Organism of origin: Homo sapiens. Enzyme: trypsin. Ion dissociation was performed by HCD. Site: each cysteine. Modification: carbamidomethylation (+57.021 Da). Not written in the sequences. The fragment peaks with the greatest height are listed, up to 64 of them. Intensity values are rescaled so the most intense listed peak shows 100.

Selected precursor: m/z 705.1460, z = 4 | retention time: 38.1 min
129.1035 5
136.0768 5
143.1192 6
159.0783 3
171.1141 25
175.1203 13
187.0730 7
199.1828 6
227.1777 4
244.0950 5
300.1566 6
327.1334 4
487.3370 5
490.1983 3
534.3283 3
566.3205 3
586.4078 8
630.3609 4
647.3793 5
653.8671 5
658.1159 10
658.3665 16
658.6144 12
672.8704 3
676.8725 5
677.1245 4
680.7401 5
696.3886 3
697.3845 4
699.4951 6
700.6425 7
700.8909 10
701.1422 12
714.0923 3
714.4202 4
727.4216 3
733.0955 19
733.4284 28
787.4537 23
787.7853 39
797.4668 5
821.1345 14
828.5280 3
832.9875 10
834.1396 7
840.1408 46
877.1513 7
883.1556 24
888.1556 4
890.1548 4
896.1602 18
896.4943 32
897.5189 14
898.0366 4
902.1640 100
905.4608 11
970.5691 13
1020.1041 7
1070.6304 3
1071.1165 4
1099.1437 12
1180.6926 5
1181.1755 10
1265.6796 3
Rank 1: IGEGTYGTVFKAKNRETHEIVALKR
Assignment confidence: very strong, 99%
Mods: none
Elemental formula: C125H205N37O37
Error: +8.9 ppm
Protein match: Cyclin-dependent kinase 5 (CDK5, Q00535)
Protein positions: 10-34
Stretches of unproven order: F10-K11, N14-H18, A22-K24
Assignments: 175.1203 is y1 | 487.3370 is y4 | 586.4078 is y5 | 699.4951 is y6 | 828.5280 is y7 | 733.4284 is y12++ | 797.4668 is y13++ | 832.9875 is y14++ | 970.5691 is y16++ | 647.3793 is y16+++ | 1020.1041 is y17++ | 1070.6304 is y18++ | 714.0923 is y18+++ | 1099.1437 is y19++ | 733.0955 is y19+++ | 787.4537 is y20+++ | 821.1345 is y21+++ | 840.1408 is y22+++ | 630.3609 is y22++++ | 883.1556 is y23+++ | 902.1640 is y24+++ | 171.1141 is b2 | 300.1566 is b3 | 676.8725 is b13++ | 143.1192 is a2 | 700.6425 is precursor-H2O++++ | 700.8909 is precursor-NH3++++ | 159.0783 is int(GT) | 187.0730 is int(GE) | 244.0950 is int(GEG) | 136.0768 is immonium Y | 701.1422 is precursor-NH3++++ iso1 | 714.4202 is y18+++ iso1 | 787.7853 is y20+++ iso1